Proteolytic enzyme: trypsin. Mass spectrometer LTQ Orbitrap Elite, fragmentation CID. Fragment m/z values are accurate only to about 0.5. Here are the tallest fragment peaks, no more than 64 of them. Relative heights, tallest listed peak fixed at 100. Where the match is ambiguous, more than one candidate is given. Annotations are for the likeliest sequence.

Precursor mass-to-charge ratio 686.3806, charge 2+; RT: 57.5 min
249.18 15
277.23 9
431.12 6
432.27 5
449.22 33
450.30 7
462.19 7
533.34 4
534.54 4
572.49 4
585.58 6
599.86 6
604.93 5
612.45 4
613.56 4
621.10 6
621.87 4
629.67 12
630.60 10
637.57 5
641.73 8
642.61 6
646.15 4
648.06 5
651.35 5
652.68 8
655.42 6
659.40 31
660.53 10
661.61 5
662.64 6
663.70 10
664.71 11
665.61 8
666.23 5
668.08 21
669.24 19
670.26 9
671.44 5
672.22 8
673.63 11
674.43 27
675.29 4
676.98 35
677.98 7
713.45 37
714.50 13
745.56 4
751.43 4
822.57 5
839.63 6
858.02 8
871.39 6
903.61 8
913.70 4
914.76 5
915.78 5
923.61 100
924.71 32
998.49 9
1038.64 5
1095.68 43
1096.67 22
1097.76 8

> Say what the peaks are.
a2	249.18
b2	277.23
b4	449.22
b4 13C	450.30
b6	659.40
b6 13C	660.53
p-H2O++	676.98
y6	713.45
y6 13C	714.50
y8	923.61
y8 13C	924.71
b9	998.49
y9	1038.64
y10	1095.68
y10 13C	1096.67

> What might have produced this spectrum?
IYGDPIPEIVQK
Est. probability: 0.99

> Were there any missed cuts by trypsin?
No missed cleavages.

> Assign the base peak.
m/z 923.61 corresponds to y8, i.e. the last 8 residues (PIPEIVQK), charge 1+.

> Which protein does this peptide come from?
DNA polymerase III PolC-type (polC, A0A9P3WRU0), residues 829 to 840 (other genes whose proteins hold it: 1).

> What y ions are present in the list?
y6, y8, y9 and y10.